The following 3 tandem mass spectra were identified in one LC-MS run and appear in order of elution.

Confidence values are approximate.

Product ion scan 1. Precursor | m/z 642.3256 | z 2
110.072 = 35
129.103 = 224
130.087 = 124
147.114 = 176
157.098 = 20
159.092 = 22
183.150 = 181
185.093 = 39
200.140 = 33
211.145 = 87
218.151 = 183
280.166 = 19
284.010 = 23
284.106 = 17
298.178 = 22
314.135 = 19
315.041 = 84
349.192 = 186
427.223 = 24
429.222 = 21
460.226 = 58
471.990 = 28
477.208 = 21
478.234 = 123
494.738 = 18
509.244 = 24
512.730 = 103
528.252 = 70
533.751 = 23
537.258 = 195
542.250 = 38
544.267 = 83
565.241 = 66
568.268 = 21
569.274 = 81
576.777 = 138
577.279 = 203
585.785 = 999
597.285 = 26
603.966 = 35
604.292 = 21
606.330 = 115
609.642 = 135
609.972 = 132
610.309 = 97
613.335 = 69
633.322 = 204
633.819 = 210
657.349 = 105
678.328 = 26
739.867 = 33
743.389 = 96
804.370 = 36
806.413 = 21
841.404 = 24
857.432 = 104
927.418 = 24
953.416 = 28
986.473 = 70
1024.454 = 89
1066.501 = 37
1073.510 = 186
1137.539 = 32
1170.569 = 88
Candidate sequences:
* LPSENHKEMAK, 0.99
Matched intensity: 74%; Measured neutral mass: 1282.637 Da
Peak identities:
immonium H 110.072
y1-H2O 129.103
y1-NH3 130.087
y1 147.114
int PS-CO 157.098
a2 183.150
int PS 185.093
y2-H2O 200.140
b2 211.145
y2 218.151
b3-H2O 280.166
b3 298.178
int PSE 314.135
y3 349.192
b4 427.223
y7^2 429.222
y4-H2O 460.226
y4 478.234
y9-H2O^2 528.252
b9^2 533.751
y9^2 537.258
int PSENH 565.241
b10^2 569.274
y10-H2O^2 576.777
y10^2 585.785
y5 606.330
precursor-H2O^2 633.322
precursor-NH3^2 633.819
b6 678.328
y6 743.389
b7 806.413
y7 857.432
y8 986.473
b9 1066.501
y9 1073.510
b10 1137.539
y10 1170.569

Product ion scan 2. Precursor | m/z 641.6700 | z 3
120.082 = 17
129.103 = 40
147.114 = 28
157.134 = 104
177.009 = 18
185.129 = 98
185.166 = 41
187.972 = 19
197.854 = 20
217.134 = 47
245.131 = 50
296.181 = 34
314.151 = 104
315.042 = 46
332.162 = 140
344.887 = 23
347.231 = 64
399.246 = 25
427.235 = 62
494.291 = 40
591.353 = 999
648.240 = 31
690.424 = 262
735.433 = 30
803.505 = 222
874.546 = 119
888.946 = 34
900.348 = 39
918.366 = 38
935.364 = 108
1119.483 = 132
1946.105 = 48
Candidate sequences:
* C(+57.02)IKDC(+57.02)TSALALVPFSIK, 0.90
Matched intensity: 76%; Measured neutral mass: 1921.988 Da
Peak identities:
immonium F 120.082
y1-H2O 129.103
y1 147.114
int AL-CO 157.134
int AL 185.129
int PF-CO 217.134
int PF 245.131
y5^2 296.181
int PFS-H2O 314.151
int PFS 332.162
y3 347.231
y5 591.353
y6 690.424
y7 803.505
y8 874.546

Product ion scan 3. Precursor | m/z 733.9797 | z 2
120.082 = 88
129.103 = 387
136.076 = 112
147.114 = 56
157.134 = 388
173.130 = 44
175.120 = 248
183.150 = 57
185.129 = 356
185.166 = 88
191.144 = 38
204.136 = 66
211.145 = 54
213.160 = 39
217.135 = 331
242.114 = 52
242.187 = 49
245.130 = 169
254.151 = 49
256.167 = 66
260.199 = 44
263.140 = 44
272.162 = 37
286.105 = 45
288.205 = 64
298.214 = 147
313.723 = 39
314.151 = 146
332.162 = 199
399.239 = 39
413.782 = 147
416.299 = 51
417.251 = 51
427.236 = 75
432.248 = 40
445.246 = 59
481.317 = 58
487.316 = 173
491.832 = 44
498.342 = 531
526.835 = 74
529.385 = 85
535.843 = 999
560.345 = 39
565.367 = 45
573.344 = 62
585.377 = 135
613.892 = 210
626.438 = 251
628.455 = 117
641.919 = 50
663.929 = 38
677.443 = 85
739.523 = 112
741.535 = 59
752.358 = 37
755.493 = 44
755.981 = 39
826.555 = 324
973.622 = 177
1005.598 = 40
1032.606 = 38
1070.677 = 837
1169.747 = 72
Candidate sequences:
* LALVPFSIKPLLR, 0.99
Matched intensity: 75%; Measured neutral mass: 1465.945 Da
Peak identities:
immonium F 120.082
a2 157.134
y1 175.120
int PL-CO 183.150
b2 185.129
int LV-CO 185.166
int PL 211.145
int LV 213.160
int PF-CO 217.135
int IK 242.187
int PF 245.130
y2 288.205
b3 298.214
int PFS-H2O 314.151
int PFS 332.162
y7^2 413.782
int PFSI 445.246
y4-NH3 481.317
y8^2 487.316
y4 498.342
y9-H2O^2 526.835
y9^2 535.843
int PFSIK 573.344
y10^2 585.377
y5 626.438
y11^2 641.919
y12^2 677.443
y6 739.523
y7 826.555
y8 973.622
y9 1070.677
y10 1169.747

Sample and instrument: Species: Homo sapiens. Note that fragmentation was by HCD.